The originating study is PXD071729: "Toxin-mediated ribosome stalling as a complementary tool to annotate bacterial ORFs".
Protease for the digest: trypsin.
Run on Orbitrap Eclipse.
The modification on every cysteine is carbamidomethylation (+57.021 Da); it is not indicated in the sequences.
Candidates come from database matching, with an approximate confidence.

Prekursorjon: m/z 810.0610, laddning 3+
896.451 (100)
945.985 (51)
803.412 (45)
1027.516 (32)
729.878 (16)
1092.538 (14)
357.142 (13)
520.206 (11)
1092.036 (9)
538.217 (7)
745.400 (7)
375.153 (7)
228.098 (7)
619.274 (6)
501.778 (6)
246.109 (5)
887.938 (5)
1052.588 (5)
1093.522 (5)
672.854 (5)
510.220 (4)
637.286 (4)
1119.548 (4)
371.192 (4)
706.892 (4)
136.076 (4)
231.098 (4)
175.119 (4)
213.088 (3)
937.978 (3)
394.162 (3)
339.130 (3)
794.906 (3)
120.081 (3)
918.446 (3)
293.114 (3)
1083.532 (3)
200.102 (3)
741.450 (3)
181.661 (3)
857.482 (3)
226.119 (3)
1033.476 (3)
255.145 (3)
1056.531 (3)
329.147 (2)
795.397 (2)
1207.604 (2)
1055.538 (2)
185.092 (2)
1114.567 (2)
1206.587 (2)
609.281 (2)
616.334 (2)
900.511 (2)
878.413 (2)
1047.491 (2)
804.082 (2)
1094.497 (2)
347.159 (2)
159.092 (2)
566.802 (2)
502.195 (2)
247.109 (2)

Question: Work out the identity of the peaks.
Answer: 175.119 y1, 745.400 y7, 501.778 y9²⁺, 672.854 y12²⁺, 729.878 y13²⁺, 803.412 y14²⁺, 896.451 y15²⁺, 945.985 y16²⁺, 1027.516 y17²⁺, 1092.036 y18²⁺, 246.109 b3, 375.153 b4, 538.217 b5, 637.286 b6, 255.145 y2-NH3, 1114.567 y10-NH3, 887.938 y15-NH3²⁺, 1083.532 y18-NH3²⁺, 228.098 b3-H2O, 357.142 b4-H2O, 520.206 b5-H2O, 619.274 b6-H2O, 347.159 a4, 510.220 a5, 213.088 int. TE-H2O, 231.098 int. TE, 293.114 int. EY, 394.162 int. TEY, 120.081 immonium F, 136.076 immonium Y, 159.092 immonium W, 1092.538 y18²⁺ 13C

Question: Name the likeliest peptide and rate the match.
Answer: SGTEYVWFNNVETRPGVGYPR
Posterior probability: 99%

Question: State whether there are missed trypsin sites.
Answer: Missed sites: 0.

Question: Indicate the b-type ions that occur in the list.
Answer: b3, b4, b5 and b6.

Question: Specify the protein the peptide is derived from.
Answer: Probable respiratory nitrate reductase (Beta chain) NarH (narH, O06560), residues 34 to 54.

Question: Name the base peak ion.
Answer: The identity of the m/z 896.451 peak is y15²⁺: the last 15 residues (WFNNVETRPGVGYPR), charge 2+.